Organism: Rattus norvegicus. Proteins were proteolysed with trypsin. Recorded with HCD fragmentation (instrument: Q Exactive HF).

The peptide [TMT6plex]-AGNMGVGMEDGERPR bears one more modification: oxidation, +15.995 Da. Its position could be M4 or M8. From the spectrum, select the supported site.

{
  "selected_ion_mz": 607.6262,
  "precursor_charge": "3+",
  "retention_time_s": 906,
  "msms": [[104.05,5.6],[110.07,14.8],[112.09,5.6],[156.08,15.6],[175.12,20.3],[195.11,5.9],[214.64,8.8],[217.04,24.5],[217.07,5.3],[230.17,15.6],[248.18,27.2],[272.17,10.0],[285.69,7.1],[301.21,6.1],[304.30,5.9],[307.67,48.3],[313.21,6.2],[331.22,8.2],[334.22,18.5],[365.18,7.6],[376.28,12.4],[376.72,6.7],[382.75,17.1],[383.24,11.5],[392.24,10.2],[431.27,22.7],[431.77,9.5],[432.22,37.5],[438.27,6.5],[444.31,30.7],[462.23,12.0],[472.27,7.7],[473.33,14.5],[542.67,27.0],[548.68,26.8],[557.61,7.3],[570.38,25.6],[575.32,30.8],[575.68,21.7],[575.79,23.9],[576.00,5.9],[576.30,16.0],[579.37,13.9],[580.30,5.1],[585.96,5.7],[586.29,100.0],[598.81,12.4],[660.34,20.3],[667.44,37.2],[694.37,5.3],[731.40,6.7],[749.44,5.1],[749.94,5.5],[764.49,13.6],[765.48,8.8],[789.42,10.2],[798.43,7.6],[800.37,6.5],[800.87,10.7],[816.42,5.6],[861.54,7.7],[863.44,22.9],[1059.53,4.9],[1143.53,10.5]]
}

Answer: M8 ([TMT6plex]-AGNMGVGM[Oxidation]EDGERPR). When tested against b5 at 660.34 and b7 at 816.42, the placement at M8 holds and the placement at M4 does not.

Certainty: 0.98
Fragment matches:
104.05 → immonium M
112.09 → immonium R-NH3
175.12 → y1
214.64 → y3++
230.17 → intact tag
272.17 → y2
301.21 → b1
307.67 → y5++
365.18 → y6++
472.27 → b3
586.29 → b4-NH3
660.34 → b5
816.42 → b7
1143.53 → y10-H2O